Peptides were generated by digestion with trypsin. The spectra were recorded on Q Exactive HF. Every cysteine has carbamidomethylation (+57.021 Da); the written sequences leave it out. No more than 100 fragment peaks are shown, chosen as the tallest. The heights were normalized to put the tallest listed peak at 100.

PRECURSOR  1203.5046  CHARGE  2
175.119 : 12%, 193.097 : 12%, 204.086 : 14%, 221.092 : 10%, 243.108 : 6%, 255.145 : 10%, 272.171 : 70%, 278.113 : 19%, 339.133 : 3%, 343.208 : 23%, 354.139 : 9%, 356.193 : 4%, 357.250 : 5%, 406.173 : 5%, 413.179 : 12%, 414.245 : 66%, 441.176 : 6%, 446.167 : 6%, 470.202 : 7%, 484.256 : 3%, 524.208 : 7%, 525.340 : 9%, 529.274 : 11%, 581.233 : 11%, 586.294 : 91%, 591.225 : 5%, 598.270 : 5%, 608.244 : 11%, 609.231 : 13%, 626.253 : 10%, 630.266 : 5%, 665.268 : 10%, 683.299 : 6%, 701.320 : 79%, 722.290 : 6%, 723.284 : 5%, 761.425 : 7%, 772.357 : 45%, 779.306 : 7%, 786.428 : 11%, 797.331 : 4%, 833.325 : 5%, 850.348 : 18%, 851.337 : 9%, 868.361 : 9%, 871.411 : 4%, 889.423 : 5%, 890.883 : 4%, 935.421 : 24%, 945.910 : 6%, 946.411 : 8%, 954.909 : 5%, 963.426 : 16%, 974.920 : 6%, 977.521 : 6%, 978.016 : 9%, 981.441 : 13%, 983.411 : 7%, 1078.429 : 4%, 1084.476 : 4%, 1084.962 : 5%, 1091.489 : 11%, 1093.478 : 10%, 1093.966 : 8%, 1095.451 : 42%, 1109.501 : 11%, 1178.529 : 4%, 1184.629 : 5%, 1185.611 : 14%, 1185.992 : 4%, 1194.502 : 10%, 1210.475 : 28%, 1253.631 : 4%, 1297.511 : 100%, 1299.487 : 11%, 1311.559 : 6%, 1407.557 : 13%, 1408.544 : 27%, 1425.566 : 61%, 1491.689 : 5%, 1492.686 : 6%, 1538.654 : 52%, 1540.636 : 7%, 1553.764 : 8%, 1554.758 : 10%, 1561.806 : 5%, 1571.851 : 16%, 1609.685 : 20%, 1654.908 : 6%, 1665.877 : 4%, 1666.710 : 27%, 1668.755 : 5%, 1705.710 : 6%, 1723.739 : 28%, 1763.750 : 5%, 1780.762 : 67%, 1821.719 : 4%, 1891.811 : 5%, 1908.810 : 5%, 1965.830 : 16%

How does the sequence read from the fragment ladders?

At charge 2+, a precursor m/z of 1203.5046 gives a neutral mass of 2404.995 Da.

Take water plus a proton (19.018) as the start and read the y series from the C-terminus:
y1 175.119: +156.101 = R
y2 272.171: +97.052 = P
y3 343.208: +71.037 = A
y4 414.245: +71.037 = A
y5 529.274: +115.029 = D
y6 586.294: +57.020 = G
y7 701.320: +115.026 = a mass that would fit D
y8 772.357: +71.037 = A
y9 935.421: +163.064 = Y
y10 1095.451: +160.030 = C(+57.02)
y11 1210.475: +115.024 = D
y12 1297.511: +87.036 = S
y13 1425.566: +128.055 = Q
y14 1538.654: +113.088 = L/I
y15 1609.685: +71.031 = A
y16 1666.710: +57.025 = G
y17 1723.739: +57.029 = G
y18 1780.762: +57.023 = G
y19 1908.810: +128.048 = Q
y20 1965.830: +57.020 = G
MH+ - last y ion: 440.17 = an unassigned stretch

b ions: N-terminus first, starting mass one proton (1.007):
b2 221.092: +220.085 = perhaps G + Y (order unknown)
b3 278.113: +57.021 = G
b4 441.176: +163.063 = Y
b6 626.253: +185.077 = perhaps A + N, or G + Q (order unknown)
b? 868.361: +242.108 = perhaps E + L/I, or N + Q (order unknown)
b? 981.441: +113.080 = L/I
b? 1109.501: +128.060 = Q
b? 1311.559: +202.058 = perhaps A + M, or D + S (order unknown)

Reading, N- to C-terminus: {220.085}GYGQGGGALQSDCYA{115.026}GDAAPR (unresolved stretches are given as masses). Each L may be isoleucine.

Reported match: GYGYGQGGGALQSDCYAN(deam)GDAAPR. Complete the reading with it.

220.085 Da is GY, whose residues add up to 220.085.
115.026 Da is N(deam), whose residues add up to 115.027.
Whole peptide: calculated 2404.998 Da, measured 2404.995.

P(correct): 0.99
Fragment matches:
- 175.119: y1+
- 193.097: a2+
- 221.092: b2+
- 243.108: GQG internal
- 255.145: y2-NH3+
- 272.171: y2+
- 278.113: b3+
- 343.208: y3+
- 406.173: GYGQ internal
- 413.179: a4+
- 414.245: y4+
- 441.176: b4+
- 529.274: y5+
- 586.294: y6+
- 608.244: b6-H2O+
- 609.231: b6-NH3+
- 626.253: b6+
- 665.268: b7-H2O+
- 701.320: y7+
- 722.290: b8-H2O+
- 772.357: y8+
- 779.306: b9-H2O+
- 850.348: b10-H2O+
- 851.337: b10-NH3+
- 868.361: b10+
- 890.883: y18++
- 935.421: y9+
- 945.910: y19-H2O++
- 946.411: y19-H2O++ M+1
- 954.909: y19++
- 963.426: b11-H2O+
- 981.441: b11+
- 983.411: y20++
- 1078.429: y10-NH3+
- 1091.489: b12-H2O+
- 1095.451: y10+
- 1109.501: b12+
- 1178.529: b13-H2O+
- 1194.502: p-H2O++
- 1210.475: y11+
- 1297.511: y12+
- 1311.559: b14+
- 1407.557: y13-H2O+
- 1408.544: y13-NH3+
- 1425.566: y13+
- 1538.654: y14+
- 1609.685: y15+
- 1666.710: y16+
- 1723.739: y17+
- 1780.762: y18+
- 1908.810: y19+
- 1965.830: y20+